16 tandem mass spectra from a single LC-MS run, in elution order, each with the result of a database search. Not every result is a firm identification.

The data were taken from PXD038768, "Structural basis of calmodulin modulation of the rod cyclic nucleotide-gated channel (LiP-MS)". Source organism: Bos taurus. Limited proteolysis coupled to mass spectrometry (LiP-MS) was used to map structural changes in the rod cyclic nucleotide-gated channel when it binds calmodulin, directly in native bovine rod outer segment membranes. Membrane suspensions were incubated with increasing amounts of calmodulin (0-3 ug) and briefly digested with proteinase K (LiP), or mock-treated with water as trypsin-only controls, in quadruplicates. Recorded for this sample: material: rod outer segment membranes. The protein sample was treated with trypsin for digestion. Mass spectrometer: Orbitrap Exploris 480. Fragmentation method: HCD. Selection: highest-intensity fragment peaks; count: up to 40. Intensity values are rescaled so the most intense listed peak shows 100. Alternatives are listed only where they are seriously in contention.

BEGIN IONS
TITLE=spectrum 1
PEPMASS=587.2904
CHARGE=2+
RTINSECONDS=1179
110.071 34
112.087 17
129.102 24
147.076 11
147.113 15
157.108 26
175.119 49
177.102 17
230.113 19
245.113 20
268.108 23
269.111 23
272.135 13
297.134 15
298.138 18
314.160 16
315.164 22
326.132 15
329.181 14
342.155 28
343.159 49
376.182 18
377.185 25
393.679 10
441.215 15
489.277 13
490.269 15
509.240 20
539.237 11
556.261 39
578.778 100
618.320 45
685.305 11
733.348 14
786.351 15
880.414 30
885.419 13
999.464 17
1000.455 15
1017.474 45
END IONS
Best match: RHFDETVNR (prob. 0.99)
Error: -2.1 ppm
Matched intensity: 65%
Cleavages seen: 8 of 8
Neutral mass: 1172.566 Da
Order taken from the database: none
Identified fragments: y1 175.119 | y4 489.277 | y5 618.320 | y6 733.348 | y7 880.414 | y8 1017.474 | y8++ 509.240 | b4 556.261 | b5 685.305 | b5++ 343.159 | b6 786.351 | b6++ 393.679 | b7 885.419 | b8 999.464 | y1-H2O 157.108 | y2-NH3 272.135 | y8-NH3 1000.455 | b4-NH3 539.237 | parent-NH3++ 578.778 | int(TVN) 315.164 | immonium H 110.071 | immonium R-NH3 112.087

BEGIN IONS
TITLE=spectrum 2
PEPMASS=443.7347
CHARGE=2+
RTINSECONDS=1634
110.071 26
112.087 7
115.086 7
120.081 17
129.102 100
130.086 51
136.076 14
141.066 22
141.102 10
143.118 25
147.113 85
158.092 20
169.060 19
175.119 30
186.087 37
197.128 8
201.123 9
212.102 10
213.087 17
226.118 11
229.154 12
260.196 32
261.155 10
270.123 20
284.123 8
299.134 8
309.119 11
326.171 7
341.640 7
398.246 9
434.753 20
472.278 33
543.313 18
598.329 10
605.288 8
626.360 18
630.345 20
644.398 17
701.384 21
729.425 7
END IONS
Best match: ANASAPDLK (prob. 0.99)
Error: -0.8 ppm
Matched intensity: 57%
Cleavages seen: 6 of 8
Neutral mass: 885.455 Da
Order taken from the database: A1-N2, P6-D7
Identified fragments: y1 147.113 | y2 260.196 | y4 472.278 | y5 543.313 | y6 630.345 | y7 701.384 | b2 186.087 | y1-H2O 129.102 | y1-NH3 130.086 | b2-NH3 169.060 | a2 158.092 | int(PD) 213.087 | int(APD) 284.123 | int(PDL) 326.171

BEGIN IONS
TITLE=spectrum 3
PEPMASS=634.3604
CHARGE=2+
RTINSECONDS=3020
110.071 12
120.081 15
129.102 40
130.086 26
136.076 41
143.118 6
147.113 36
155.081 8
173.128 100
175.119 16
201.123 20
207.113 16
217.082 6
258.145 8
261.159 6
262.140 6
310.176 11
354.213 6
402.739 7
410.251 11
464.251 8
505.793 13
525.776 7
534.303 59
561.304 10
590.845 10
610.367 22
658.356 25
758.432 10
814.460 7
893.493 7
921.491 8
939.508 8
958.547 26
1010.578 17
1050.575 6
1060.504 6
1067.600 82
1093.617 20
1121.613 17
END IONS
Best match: SIGPVRPPPGYK (prob. 0.99)
Error: -1.7 ppm
Matched intensity: 83%
Cleavages seen: 9 of 11
Neutral mass: 1266.706 Da
Order taken from the database: P4-V5, P9-G10
Identified fragments: y1 147.113 | y2 310.176 | y4 464.251 | y5 561.304 | y6 658.356 | y7 814.460 | y9 1010.578 | y9++ 505.793 | y10 1067.600 | y10++ 534.303 | y11++ 590.845 | b2 201.123 | b3 258.145 | b6 610.367 | b7++ 354.213 | b8++ 402.739 | b10 958.547 | b11 1121.613 | y1-H2O 129.102 | y1-NH3 130.086 | y10-NH3 1050.575 | a2 173.128 | a11 1093.617 | int(GP) 155.081 | int(GPVR) 410.251 | immonium Y 136.076

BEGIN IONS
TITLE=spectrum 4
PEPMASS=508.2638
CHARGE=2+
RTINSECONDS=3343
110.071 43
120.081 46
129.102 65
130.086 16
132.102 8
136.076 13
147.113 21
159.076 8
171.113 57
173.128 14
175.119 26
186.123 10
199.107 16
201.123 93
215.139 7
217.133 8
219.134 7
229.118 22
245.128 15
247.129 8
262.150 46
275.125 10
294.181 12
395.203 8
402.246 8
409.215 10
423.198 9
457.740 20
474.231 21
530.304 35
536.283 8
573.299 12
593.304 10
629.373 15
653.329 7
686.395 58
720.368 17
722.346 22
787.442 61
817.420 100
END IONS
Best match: TPPFVPDSR (prob. 0.99)
Error: -0.4 ppm
Matched intensity: 38%
Cleavages seen: 7 of 8
Neutral mass: 1014.513 Da
Order taken from the database: P6-D7
Identified fragments: y1 175.119 | y2 262.150 | y4 474.231 | y5 573.299 | y6 720.368 | y7 817.420 | y7++ 409.215 | y8++ 457.740 | b2 199.107 | a2 171.113 | int(PPFVPD) 653.329 | immonium F 120.081

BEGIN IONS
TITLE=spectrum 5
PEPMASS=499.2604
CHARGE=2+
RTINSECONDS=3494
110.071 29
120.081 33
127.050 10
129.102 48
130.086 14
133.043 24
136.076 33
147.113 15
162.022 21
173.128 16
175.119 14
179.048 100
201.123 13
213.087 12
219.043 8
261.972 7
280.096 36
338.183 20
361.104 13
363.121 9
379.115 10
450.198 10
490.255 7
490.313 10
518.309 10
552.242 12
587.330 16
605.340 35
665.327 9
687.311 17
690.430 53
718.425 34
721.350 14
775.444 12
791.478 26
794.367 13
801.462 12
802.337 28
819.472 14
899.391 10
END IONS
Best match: RVYVSLTC[Carbamidomethyl] (prob. 0.98)
Error: -0.0 ppm
Matched intensity: 50%
Cleavages seen: 4 of 7
Neutral mass: 996.506 Da
Order taken from the database: R1-V4
Identified fragments: y1 179.048 | y2 280.096 | b4 518.309 | b5 605.340 | b6 718.425 | b7 819.472 | b5-H2O 587.330 | b7-H2O 801.462 | a4 490.313 | a6 690.430 | a7 791.478 | parent-H2O++ 490.255 | immonium C(cam) 133.043 | immonium Y 136.076

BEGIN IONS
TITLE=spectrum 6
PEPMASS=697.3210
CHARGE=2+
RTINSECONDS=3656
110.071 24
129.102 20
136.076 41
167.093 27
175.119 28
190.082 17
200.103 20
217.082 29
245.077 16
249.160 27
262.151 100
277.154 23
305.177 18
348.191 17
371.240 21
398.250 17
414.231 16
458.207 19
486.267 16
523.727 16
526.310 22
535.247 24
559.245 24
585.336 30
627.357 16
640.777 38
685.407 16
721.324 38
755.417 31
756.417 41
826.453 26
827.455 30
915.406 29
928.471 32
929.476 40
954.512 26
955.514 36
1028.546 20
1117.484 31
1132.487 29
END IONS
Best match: IYAMH[Carbamidomethyl]WGTDSR (prob. 0.75); alternatively something unlisted (prob. 0.25)
Neutral mass: 1392.627 Da
Identified fragments: y1 175.119 | y2 262.151 | y5 535.247 | y6 721.324 | y7 915.406 | y7++ 458.207 | y8++ 523.727 | y9 1117.484 | y9++ 559.245 | y10++ 640.777 | b2 277.154 | b3 348.191 | b9 1132.487 | a2 249.160 | int(TD) 217.082 | immonium H 110.071 | immonium Y 136.076

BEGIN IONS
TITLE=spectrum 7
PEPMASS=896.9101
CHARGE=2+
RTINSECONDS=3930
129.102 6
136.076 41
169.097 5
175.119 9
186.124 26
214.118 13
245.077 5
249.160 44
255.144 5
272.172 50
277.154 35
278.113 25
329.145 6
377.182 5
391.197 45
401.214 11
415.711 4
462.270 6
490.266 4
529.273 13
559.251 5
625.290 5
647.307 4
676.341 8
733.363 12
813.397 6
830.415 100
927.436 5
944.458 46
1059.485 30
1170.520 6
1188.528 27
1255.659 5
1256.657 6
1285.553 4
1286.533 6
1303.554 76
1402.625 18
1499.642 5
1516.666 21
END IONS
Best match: IYNVDEDNPGFQEPR (prob. 0.99)
Error: -0.4 ppm
Matched intensity: 96%
Cleavages seen: 13 of 14
Neutral mass: 1791.806 Da
Order taken from the database: I1-Y2
Identified fragments: y1 175.119 | y2 272.172 | y3 401.214 | y4 529.273 | y5 676.341 | y6 733.363 | y7 830.415 | y7++ 415.711 | y8 944.458 | y9 1059.485 | y10 1188.528 | y11 1303.554 | y12 1402.625 | y13 1516.666 | b2 277.154 | b3 391.197 | b4 490.266 | y2-NH3 255.144 | y7-NH3 813.397 | y8-NH3 927.436 | y10-H2O 1170.520 | y11-H2O 1285.553 | y11-NH3 1286.533 | y13-NH3 1499.642 | a2 249.160 | a4 462.270 | int(NV-CO) 186.124 | int(NV) 214.118 | int(DE) 245.077 | int(YN) 278.113 | int(NVD) 329.145 | int(YNV) 377.182 | int(PGFQE) 559.251 | immonium Y 136.076

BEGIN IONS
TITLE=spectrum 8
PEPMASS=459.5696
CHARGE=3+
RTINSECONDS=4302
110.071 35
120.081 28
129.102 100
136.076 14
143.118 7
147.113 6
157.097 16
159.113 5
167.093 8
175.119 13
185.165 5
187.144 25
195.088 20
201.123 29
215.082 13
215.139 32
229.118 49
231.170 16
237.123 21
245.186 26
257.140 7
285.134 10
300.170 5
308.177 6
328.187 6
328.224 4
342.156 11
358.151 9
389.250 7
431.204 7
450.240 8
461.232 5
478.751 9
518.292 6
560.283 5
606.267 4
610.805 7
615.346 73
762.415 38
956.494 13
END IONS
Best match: GVTYGHFPELTR (prob. 0.99)
Error: -1.1 ppm
Matched intensity: 75%
Cleavages seen: 9 of 11
Neutral mass: 1375.687 Da
Order taken from the database: G1-V2, L10-T11
Identified fragments: y1 175.119 | y3 389.250 | y4 518.292 | y5 615.346 | y5++ 308.177 | y6 762.415 | y7++ 450.240 | y8 956.494 | y8++ 478.751 | y9++ 560.283 | y10++ 610.805 | b2 157.097 | a2 129.102 | int(GH-CO) 167.093 | int(LT-CO) 187.144 | int(GH) 195.088 | int(VT) 201.123 | int(LT) 215.139 | int(HF-CO) 257.140 | int(HF) 285.134 | int(GHF) 342.156 | int(YGH) 358.151 | immonium H 110.071 | immonium F 120.081 | immonium Y 136.076

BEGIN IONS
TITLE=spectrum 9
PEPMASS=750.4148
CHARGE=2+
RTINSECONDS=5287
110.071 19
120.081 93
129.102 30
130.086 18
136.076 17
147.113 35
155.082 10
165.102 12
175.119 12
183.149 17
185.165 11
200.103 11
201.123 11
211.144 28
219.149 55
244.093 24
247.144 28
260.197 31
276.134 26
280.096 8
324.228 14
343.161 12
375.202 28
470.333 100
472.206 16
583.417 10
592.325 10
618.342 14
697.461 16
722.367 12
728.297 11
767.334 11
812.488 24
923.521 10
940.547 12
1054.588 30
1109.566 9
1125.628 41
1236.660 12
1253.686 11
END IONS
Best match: VFQANQDNLPILK (prob. 0.99)
Error: +0.4 ppm
Matched intensity: 81%
Cleavages seen: 10 of 12
Neutral mass: 1498.815 Da
Order taken from the database: V1-F2, P10-I11
Identified fragments: y1 147.113 | y2 260.197 | y4 470.333 | y5 583.417 | y6 697.461 | y7 812.488 | y8 940.547 | y9 1054.588 | y10 1125.628 | y11 1253.686 | b2 247.144 | b3 375.202 | y1-H2O 129.102 | y1-NH3 130.086 | y8-NH3 923.521 | y11-NH3 1236.660 | y11-H2O++ 618.342 | a2 219.149 | int(LP-CO) 183.149 | int(QA) 200.103 | int(LP) 211.144 | int(QD) 244.093 | int(FQ) 276.134 | int(LPI) 324.228 | int(DNL) 343.161 | immonium F 120.081

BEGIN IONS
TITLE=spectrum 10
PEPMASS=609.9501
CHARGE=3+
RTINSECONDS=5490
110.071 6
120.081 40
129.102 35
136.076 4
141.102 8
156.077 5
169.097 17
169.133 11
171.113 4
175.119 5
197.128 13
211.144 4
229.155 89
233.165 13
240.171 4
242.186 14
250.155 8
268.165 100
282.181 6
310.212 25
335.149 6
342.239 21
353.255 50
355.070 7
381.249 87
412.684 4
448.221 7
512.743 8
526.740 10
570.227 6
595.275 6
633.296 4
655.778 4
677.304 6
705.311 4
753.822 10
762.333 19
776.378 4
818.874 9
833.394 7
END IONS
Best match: FLNVTPNVEVNVEC[Carbamidomethyl]R, carrying a calcium ion in place of two protons (+37.947 Da) at an undetermined site (prob. 0.40); alternatively something unlisted (prob. 0.60)
Neutral mass: 1826.828 Da
Identified fragments: y1 175.119 | y2 335.149 | y5 677.304 | y6 776.378 | y9-NH3++ 570.227 | a2 233.165 | immonium F 120.081

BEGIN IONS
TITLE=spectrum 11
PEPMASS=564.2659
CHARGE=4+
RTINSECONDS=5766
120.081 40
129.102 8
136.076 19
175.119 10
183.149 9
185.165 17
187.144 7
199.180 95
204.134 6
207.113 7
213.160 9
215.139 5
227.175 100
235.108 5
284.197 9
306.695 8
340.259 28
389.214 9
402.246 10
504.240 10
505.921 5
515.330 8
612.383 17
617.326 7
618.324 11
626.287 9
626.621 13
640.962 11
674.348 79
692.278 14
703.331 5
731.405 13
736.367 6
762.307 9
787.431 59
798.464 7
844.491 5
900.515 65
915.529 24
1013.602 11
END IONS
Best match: FSVPLQHFC[Carbamidomethyl]GGDASTPIQVR and a calcium ion in place of two protons (+37.947 Da), position not fixed by the fragments (prob. 0.40); alternatively something unlisted (prob. 0.60)
Neutral mass: 2253.034 Da
Identified fragments: y1 175.119 | y3 402.246 | y4 515.330 | y5 612.383 | y5++ 306.695 | y17+++ 640.962 | b2 235.108 | b12++ 692.278 | b14-H2O++ 762.307 | a2 207.113 | immonium F 120.081

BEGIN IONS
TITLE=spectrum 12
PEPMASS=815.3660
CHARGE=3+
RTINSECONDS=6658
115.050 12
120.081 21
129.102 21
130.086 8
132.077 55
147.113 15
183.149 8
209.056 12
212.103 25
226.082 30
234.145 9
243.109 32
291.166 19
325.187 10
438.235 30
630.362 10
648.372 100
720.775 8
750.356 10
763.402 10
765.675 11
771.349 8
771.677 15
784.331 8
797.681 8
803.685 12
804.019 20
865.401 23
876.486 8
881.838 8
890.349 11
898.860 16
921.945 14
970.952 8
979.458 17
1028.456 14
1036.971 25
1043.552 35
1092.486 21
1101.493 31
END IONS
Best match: NQEDDLTETNLEQIDPIFGSK with a potassium ion in place of a proton (+37.956 Da) (unlocalised) (prob. 0.90)
Neutral mass: 2443.076 Da
Identified fragments: y1 147.113 | y2 234.145 | y3 291.166 | y4 438.235 | y6 648.372 | y7 763.402 | y8 876.486 | y13++ 750.356 | y15++ 865.401 | y16++ 921.945 | y17++ 979.458 | y18++ 1036.971 | y19++ 1101.493 | b2 243.109 | y1-H2O 129.102 | y1-NH3 130.086 | y6-H2O 630.362 | y17-NH3++ 970.952 | y18-NH3++ 1028.456 | y19-H2O++ 1092.486 | b2-NH3 226.082 | immonium F 120.081

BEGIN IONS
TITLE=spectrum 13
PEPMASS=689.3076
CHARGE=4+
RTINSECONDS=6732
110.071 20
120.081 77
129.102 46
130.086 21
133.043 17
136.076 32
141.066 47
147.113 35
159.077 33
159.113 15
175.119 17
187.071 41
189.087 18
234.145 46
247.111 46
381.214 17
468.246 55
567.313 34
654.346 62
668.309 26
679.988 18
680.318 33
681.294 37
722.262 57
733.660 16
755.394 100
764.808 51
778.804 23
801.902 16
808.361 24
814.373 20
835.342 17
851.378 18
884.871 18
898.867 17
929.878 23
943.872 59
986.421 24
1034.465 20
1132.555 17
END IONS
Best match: ADQELMTYSHDNIIC[Carbamidomethyl]GITSVSFSK with a calcium ion in place of two protons (+37.947 Da); the site is not settled (prob. 0.90)
Neutral mass: 2753.201 Da
Identified fragments: y1 147.113 | y2 234.145 | y3 381.214 | y4 468.246 | y5 567.313 | y6 654.346 | y7 755.394 | b2 187.071 | b12++ 722.262 | b13++ 778.804 | b14++ 835.342 | b16++ 943.872 | y1-H2O 129.102 | y1-NH3 130.086 | a2 159.077 | int(TS) 189.087 | immonium H 110.071 | immonium F 120.081 | immonium C(cam) 133.043 | immonium Y 136.076

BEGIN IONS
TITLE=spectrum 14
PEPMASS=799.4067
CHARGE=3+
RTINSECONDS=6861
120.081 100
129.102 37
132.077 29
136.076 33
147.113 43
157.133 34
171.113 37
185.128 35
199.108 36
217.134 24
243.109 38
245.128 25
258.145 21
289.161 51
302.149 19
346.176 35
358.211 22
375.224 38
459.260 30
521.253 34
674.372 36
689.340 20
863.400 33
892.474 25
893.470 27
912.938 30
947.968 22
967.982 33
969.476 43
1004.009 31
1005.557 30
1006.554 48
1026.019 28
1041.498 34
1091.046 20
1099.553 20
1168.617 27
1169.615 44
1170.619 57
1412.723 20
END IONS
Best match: TPFLLVGTQIDLRDDPSTIEK, carrying a calcium ion in place of two protons (+37.947 Da) at an undetermined site (prob. 0.40); alternatively something unlisted (prob. 0.60)
Neutral mass: 2395.198 Da
Identified fragments: y1 147.113 | y5++ 289.161 | y6 674.372 | y15++ 863.400 | y16++ 912.938 | y17++ 969.476 | y18++ 1026.019 | y19++ 1099.553 | b2 199.108 | b3 346.176 | b4 459.260 | y1-H2O 129.102 | y2-H2O 258.145 | y19-NH3++ 1091.046 | b11-NH3 1168.617 | a2 171.113 | int(PF-CO) 217.134 | int(PF) 245.128 | int(PFL) 358.211 | immonium F 120.081

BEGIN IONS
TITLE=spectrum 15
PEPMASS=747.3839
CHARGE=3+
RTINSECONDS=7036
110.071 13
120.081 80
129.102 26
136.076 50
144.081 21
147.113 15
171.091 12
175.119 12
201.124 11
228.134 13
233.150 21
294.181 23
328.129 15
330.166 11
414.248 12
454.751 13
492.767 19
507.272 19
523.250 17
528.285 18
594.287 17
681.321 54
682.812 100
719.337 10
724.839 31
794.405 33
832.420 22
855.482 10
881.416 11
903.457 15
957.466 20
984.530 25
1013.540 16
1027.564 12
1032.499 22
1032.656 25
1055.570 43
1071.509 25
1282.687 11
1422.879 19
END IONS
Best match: FPNRLNLEAINYLSAGGDFK isolated at M+1 (prob. 0.80); alternatively FPNRLNLEAIN[Deamidated]YLSAGGDFK (prob. 0.05); alternatively something unlisted (prob. 0.15)
Either deamidation, or the instrument picked a heavier isotope.
Neutral mass: 2239.130 Da (M+1 peak)
Identified fragments for the first candidate: y1 147.113 | y2 294.181 | y5 523.250 | y6 594.287 | y7 681.321 | y8 794.405 | y9 957.466 | y10 1071.509 | b7 855.482 | b8 984.530 | b8++ 492.767 | b9 1055.570 | b9++ 528.285 | b11 1282.687 | y1-H2O 129.102 | a9 1027.564 | int(LS) 201.124 | int(LN) 228.134 | immonium F 120.081 | immonium Y 136.076

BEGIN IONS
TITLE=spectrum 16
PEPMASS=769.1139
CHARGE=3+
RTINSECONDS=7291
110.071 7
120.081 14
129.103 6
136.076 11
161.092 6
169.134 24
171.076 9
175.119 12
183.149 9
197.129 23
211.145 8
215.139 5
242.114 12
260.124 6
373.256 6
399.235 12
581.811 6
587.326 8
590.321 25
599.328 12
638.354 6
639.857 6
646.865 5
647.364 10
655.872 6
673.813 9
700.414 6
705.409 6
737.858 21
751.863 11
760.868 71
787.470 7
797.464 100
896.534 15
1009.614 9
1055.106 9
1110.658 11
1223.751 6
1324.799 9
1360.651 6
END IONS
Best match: VPPNSSLTK[Carbamidomethyl]TLTLVPLLANNR (prob. 0.60); alternatively something unlisted (prob. 0.40)
Neutral mass: 2304.320 Da
Identified fragments: y1 175.119 | y5 587.326 | y6 700.414 | y7 797.464 | y7++ 399.235 | y8 896.534 | y9 1009.614 | y10 1110.658 | y11 1223.751 | y12 1324.799 | y19++ 1055.106 | b2 197.129 | b13++ 705.409 | b12-H2O++ 639.857 | a2 169.134 | int(PL-CO) 183.149 | int(PL) 211.145 | int(LT) 215.139